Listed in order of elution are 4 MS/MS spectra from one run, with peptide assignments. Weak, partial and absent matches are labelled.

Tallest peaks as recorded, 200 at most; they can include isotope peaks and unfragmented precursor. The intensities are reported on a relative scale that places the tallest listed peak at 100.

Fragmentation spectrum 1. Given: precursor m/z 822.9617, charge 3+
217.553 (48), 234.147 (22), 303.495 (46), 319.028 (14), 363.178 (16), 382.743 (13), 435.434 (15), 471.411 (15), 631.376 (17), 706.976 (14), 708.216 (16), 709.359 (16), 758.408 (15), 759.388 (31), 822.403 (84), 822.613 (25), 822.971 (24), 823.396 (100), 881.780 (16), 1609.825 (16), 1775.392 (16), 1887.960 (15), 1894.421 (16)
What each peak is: no assignments
Rank 1: no peptide assigned

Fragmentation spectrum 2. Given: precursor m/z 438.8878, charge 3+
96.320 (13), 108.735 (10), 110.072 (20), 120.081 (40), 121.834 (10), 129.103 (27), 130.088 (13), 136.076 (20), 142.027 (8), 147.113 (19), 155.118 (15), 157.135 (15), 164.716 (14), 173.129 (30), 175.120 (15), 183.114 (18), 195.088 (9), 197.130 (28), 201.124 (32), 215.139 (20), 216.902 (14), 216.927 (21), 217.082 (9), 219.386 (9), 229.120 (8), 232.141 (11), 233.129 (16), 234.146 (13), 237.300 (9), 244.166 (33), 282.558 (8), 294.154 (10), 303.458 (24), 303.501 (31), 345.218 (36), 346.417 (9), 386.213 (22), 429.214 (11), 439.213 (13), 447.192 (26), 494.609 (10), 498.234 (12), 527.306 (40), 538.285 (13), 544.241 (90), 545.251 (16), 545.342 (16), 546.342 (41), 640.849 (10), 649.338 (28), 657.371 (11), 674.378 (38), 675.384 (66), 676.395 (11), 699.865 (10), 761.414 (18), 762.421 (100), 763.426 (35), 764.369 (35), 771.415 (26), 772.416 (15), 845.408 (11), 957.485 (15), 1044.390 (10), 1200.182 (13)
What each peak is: no assignments
Rank 1: unknown

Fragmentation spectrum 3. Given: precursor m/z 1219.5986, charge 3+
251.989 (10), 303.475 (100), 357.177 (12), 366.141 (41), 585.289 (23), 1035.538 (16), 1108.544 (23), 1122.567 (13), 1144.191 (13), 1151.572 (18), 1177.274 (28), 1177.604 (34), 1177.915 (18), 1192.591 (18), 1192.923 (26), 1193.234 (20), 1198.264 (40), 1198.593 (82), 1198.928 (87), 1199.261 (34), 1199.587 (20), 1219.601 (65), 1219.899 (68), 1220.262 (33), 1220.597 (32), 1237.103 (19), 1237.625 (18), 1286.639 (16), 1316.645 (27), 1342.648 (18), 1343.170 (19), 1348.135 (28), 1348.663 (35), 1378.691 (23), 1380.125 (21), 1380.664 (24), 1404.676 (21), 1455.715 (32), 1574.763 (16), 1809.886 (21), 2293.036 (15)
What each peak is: no assignments
Rank 1: unidentified

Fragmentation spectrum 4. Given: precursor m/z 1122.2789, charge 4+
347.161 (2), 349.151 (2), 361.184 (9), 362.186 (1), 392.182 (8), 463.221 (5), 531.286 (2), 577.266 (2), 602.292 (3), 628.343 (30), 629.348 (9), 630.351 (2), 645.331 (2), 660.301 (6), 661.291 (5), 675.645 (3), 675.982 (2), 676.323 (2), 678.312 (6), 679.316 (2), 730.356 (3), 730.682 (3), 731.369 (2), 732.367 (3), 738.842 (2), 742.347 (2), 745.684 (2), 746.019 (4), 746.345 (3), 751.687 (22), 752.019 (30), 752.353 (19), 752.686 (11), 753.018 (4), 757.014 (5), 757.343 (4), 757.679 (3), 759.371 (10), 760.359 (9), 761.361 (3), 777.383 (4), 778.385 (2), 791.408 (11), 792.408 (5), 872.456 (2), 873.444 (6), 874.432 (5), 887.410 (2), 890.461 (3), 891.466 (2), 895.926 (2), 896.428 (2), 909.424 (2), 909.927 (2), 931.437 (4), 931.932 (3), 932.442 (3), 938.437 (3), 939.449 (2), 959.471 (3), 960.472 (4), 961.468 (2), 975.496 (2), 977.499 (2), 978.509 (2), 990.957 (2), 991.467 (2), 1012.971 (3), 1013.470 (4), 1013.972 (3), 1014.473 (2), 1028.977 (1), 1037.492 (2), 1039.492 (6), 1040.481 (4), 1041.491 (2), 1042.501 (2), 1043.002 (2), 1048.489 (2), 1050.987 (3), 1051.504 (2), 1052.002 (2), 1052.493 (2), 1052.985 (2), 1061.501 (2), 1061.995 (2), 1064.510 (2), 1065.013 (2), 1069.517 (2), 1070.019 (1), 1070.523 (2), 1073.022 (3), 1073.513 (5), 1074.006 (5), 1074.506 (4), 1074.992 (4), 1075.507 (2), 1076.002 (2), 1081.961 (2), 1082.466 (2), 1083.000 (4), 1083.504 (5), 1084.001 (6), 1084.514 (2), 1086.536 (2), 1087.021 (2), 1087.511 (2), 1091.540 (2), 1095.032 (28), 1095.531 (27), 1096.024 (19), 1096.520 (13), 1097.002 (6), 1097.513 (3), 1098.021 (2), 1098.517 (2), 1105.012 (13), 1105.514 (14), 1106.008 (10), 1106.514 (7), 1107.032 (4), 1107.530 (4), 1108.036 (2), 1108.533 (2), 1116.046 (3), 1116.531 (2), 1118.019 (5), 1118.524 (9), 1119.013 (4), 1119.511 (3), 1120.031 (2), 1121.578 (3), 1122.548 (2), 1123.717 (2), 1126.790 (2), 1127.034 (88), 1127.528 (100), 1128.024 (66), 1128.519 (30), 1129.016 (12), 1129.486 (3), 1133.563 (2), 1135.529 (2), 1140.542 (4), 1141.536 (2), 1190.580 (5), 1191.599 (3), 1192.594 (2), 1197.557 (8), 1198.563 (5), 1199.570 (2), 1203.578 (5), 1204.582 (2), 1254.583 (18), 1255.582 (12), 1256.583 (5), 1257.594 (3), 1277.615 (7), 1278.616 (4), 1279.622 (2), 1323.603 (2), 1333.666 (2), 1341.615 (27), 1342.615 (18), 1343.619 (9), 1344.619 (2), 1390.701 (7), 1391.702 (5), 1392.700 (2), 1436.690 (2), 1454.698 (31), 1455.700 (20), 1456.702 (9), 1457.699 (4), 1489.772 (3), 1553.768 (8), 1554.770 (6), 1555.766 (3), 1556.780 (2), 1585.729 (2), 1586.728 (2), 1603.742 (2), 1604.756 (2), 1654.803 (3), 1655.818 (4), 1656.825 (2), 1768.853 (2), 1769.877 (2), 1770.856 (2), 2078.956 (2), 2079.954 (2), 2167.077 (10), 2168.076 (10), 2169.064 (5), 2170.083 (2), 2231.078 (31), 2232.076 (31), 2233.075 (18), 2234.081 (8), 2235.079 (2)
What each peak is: no assignments
Rank 1: no confident match

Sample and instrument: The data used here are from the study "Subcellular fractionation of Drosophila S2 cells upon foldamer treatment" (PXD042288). This sample is of Drosophila melanogaster origin. The study examines how synthetic foldamers that mimic double-stranded DNA affect the chromatin-bound proteome, with a focus on interference with the origin recognition complex. Drosophila cells were grown with 10 µM foldamer or without foldamer for 48 h, then separated into subcellular fractions for proteomic comparison. Conditions of this sample: material: cultured cells; medium: Schneider's Drosophila medium; time: 48 h. Proteins were cut into peptides with trypsin. Data were collected with HCD fragmentation on Q Exactive HF.